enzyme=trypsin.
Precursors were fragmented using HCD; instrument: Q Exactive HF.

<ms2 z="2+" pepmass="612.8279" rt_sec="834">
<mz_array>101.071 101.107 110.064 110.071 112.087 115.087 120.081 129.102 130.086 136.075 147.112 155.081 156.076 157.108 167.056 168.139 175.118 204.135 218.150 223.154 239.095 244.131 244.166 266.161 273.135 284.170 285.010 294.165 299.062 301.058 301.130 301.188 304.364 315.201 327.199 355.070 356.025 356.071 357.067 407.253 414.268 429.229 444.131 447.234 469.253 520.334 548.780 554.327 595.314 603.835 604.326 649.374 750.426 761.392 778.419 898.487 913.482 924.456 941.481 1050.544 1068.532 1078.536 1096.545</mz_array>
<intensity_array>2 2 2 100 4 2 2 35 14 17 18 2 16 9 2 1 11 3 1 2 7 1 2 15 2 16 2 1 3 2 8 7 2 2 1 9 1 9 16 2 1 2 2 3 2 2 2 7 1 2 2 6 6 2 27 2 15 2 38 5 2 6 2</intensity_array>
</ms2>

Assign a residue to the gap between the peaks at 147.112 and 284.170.
Here the gap is 137.058, a match for histidine (H) with its residue mass of 137.059.

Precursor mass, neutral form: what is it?
The value is 1223.641 Da, the product of (m/z − 1.00728) and 2.

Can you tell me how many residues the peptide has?
It contains 9 residues.

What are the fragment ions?
147.11 [y1] | 284.17 [y2] | 447.23 [y3] | 1068.53 [y8] | 294.17 [b2] | 407.25 [b3] | 520.33 [b4] | 649.37 [b5] | 778.42 [b6] | 941.48 [b7] | 1078.54 [b8] | 129.10 [y1-18] | 130.09 [y1-17] | 266.16 [y2-18] | 913.48 [y7-18] | 1050.54 [y8-18] | 761.39 [b6-17] | 924.46 [b7-17] | 750.43 [a6] | 273.14 [int(YH-28)] | 301.13 [int(YH)] | 101.11 [K immonium] | 110.07 [H immonium] | 112.09 [R-17 immonium] | 136.08 [Y immonium]

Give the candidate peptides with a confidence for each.
RHILEEYHK [0.99]